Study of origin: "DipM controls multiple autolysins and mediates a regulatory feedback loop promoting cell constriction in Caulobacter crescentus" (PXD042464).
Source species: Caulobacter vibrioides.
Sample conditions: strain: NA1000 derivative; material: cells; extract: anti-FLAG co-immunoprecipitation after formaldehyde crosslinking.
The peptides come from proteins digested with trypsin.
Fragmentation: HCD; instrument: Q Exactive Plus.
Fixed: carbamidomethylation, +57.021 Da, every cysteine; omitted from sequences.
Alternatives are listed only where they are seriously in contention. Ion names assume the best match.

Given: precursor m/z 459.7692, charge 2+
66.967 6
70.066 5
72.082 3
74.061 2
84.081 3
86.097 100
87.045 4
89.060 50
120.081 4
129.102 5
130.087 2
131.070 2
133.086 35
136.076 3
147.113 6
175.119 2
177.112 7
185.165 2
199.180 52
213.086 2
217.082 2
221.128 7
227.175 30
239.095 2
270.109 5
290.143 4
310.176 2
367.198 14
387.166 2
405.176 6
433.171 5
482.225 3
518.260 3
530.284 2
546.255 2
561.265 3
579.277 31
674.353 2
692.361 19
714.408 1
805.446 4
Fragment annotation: 147.113: y1; 310.176: y2; 367.198: y3; 482.225: y4; 579.277: y5; 290.143: y5(2+); 692.361: y6; 805.446: y7; 227.175: b2; 129.102: y1-H2O; 130.087: y1-NH3; 561.265: y5-H2O; 674.353: y6-H2O; 199.180: a2; 213.086: int. PD; 270.109: int. PDG; 433.171: int. PDGY; 70.066: Imm-P; 84.081: Imm-K-NH3; 86.097: Imm-L/I; 136.076: Imm-Y
Top candidate: LLLPDGYK
Match confidence: secure, 99%
Next best: none close
Elemental formula: C44H71N9O12
Theoretical neutral mass: 917.5222 Da
Mass error: +1.8 ppm
Source protein: Cell division protein DipM (dipM, A0A0H3C9Q9)
Residues: 213-220
Species: Caulobacter vibrioides